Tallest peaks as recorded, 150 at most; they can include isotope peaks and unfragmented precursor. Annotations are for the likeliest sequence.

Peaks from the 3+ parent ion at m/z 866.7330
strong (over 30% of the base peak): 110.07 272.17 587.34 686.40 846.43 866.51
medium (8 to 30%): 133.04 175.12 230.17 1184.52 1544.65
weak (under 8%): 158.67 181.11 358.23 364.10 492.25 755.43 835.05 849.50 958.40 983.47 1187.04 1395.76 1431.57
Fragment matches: y1 +R = 175.12; y2 +P = 272.17; y8 = 958.40; y10 +PE = 1184.52; y12 +C[Carbamidomethyl]S = 1431.57; y13 +L = 1544.65; b4 = 587.34; b5 +V = 686.40; b6 +C[Carbamidomethyl] = 846.43; b7 +H = 983.47; b7^2+ = 492.25; imm(H) = 110.07; imm(C(cam)) = 133.04; whole tag = 230.17
Putative peptide: [TMT6plex]-ATGQVC[Carbamidomethyl]HALC[Carbamidomethyl]SPEGC[Carbamidomethyl]WGPEPR
Est. probability: 0.99
Close rivals: none close
Modifications: a TMT 6/10/11-plex tag on the N-terminus, carbamidomethylation on C6, carbamidomethylation on C10 and carbamidomethylation on C15; Molecular formula: C106[13C]4H169N32[15N]O34S3; Calculated monoisotopic mass: 2597.1776 Da

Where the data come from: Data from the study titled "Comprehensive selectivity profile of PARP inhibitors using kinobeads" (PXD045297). Organism of origin: Homo sapiens. Kinobeads competition pull-down with PARP inhibitors (olaparib, talazoparib, niraparib) in a lysate mix of human cell lines and placenta, in a 9-point dose-response with TMT quantification. The aim is to find kinase off-targets of each inhibitor. Recorded for this sample: material: lysate mix of HEK293, K-562, HepG2 cells and placenta; method: kinobeads pull-down, TMT labelled. The peptides result from digestion with trypsin.